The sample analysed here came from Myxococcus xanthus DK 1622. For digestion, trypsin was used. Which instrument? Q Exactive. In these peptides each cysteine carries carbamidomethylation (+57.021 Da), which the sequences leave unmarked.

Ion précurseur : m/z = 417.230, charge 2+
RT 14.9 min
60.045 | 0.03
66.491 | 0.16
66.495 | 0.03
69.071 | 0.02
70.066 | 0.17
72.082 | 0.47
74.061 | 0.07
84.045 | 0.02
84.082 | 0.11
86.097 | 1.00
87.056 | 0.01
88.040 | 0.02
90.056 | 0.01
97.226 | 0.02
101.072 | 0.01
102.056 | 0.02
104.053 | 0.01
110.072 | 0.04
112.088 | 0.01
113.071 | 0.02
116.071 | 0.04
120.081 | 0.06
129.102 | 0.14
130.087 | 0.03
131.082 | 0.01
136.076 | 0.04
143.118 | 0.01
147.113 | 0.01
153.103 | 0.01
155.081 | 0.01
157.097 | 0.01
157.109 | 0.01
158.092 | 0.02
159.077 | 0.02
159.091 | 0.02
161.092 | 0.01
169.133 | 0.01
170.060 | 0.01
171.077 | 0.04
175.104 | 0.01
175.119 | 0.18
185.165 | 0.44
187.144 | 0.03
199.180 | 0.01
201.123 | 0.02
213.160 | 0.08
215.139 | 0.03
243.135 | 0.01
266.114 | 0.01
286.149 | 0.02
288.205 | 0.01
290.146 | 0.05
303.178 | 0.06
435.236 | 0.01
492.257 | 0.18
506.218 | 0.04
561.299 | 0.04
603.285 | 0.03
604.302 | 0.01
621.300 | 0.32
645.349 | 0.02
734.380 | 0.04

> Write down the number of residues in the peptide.
Its length is 7 residues.

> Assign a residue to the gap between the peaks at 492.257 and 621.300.
Observed difference: 129.043. Matching residue: glutamate (E). Residue mass: 129.043.

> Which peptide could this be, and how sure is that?
VIEGPYR
Confidence in the match: almost certain
Next best: none

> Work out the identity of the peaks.
70.066 = immonium P, 72.082 = immonium V, 84.045 = immonium E-H2O, 86.097 = immonium L/I, 102.056 = immonium E, 112.088 = immonium R-NH3, 136.076 = immonium Y, 155.081 = int. GP, 157.109 = y1-H2O, 158.092 = y1-NH3, 175.119 = y1, 185.165 = a2, 213.160 = b2, 215.139 = int. IE-CO, 243.135 = int. IE, 435.236 = y3, 492.257 = y4, 603.285 = y5-H2O, 621.300 = y5, 734.380 = y6

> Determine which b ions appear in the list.
b2.

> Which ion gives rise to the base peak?
The peak at m/z 86.097 comes from immonium L/I, that is, the immonium ion of leucine or isoleucine.

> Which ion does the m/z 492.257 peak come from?
The peak at m/z 492.257 belongs to y4, i.e. the last 4 residues (GPYR), charge 1+.

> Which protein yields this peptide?
Efflux transporter, RND family, MFP subunit (MXAN_4175, Q1D4S3), residues 386 to 392.